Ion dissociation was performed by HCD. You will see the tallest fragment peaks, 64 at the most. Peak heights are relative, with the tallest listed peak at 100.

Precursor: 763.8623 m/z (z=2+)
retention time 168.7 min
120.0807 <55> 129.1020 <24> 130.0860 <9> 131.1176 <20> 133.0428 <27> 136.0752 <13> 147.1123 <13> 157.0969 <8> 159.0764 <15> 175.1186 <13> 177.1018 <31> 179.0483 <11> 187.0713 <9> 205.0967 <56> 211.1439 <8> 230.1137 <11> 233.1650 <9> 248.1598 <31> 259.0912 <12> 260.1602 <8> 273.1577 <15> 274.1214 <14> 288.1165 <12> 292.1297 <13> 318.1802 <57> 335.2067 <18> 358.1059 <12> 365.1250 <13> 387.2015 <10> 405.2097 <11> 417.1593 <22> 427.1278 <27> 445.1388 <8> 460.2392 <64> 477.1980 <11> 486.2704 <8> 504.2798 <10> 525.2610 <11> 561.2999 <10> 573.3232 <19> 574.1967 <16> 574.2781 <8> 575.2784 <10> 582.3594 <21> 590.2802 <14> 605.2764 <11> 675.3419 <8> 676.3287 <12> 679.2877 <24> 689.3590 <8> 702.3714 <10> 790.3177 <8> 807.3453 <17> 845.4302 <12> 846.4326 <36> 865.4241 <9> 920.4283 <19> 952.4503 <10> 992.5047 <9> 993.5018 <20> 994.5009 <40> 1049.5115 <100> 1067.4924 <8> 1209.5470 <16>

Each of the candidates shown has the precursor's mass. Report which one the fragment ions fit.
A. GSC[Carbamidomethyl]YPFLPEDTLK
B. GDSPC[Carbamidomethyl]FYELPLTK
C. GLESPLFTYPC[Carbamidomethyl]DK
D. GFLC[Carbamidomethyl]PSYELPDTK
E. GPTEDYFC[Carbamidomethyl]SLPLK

D, GFLC[Carbamidomethyl]PSYELPDTK.

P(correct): 0.99
Ions assigned:
mz,ion
1049.5115,y9
460.2392,y4
318.1802,b3
205.0967,b2
120.0807,imm(F)
177.1018,a2
248.1598,y2
133.0428,imm(C(cam))
129.1020,y1-H2O
573.3232,y5
807.3453,b7-H2O
1209.5470,y10
274.1214,internal LC[Carbamidomethyl]
590.2802,internal PSYEL
147.1123,y1
136.0752,imm(Y)
525.2610,y9++
477.1980,internal PSYE
605.2764,y10++
952.4503,y8
702.3714,y6
865.4241,y7
130.0860,y1-NH3
211.1439,internal LP
1067.4924,b9